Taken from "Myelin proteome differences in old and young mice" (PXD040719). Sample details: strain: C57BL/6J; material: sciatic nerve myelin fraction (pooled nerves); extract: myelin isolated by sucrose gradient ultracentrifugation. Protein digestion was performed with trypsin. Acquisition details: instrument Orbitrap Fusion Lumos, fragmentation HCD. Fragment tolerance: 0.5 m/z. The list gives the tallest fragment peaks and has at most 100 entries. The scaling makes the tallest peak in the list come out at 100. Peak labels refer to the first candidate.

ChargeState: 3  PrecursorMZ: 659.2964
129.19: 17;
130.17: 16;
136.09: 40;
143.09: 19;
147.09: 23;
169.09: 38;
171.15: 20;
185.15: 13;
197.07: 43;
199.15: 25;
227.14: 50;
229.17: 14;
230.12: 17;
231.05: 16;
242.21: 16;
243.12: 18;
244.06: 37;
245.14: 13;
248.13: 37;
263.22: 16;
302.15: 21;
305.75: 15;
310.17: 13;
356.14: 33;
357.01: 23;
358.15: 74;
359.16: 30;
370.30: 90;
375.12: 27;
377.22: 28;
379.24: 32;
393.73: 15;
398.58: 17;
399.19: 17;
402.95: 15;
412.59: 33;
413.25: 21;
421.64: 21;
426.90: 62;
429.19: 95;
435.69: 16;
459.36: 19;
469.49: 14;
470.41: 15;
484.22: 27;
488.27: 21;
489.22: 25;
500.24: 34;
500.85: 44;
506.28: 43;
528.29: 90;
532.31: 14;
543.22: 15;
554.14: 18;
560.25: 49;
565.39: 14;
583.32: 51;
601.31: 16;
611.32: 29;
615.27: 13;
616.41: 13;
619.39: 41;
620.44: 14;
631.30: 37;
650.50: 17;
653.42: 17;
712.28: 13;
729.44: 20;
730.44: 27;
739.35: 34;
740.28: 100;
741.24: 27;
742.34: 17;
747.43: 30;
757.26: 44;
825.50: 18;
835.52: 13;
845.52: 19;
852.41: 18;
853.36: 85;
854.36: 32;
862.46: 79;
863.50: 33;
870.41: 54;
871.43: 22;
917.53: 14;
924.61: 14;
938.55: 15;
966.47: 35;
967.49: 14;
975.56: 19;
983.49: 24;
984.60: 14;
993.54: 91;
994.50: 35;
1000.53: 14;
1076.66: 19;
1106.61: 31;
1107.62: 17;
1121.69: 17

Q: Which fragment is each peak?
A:
  147.09 y1
  248.13 y2
  377.22 y3
  506.28 y4
  619.39 y5
  310.17 y5 2+
  747.43 y6
  862.46 y7
  993.54 y8
  1106.61 y9
  924.61 y16 2+
  757.26 b7
  379.24 b7 2+
  870.41 b8
  435.69 b8 2+
  983.49 b9
  615.27 b11 2+
  489.22 y4-NH3
  729.44 y6-H2O
  730.44 y6-NH3
  199.15 b2-NH3
  740.28 b7-NH3
  852.41 b8-H2O
  488.27 y4-H2O or y8-H2O 2+
  554.14 y9 2+ or b5-NH3
  601.31 y5-H2O or y10-H2O 2+
  653.42 parent-H2O 3+
  620.44 y5 M+1
  741.24 b7-NH3 M+1
  863.50 y7 M+1
  871.43 b8 M+1
  984.60 b9 M+1
  994.50 y8 M+1
  1107.62 y9 M+1

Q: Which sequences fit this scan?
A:
#1 QSDCHGEIIMDQLEETK (prob. 99%)

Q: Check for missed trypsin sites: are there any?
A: None.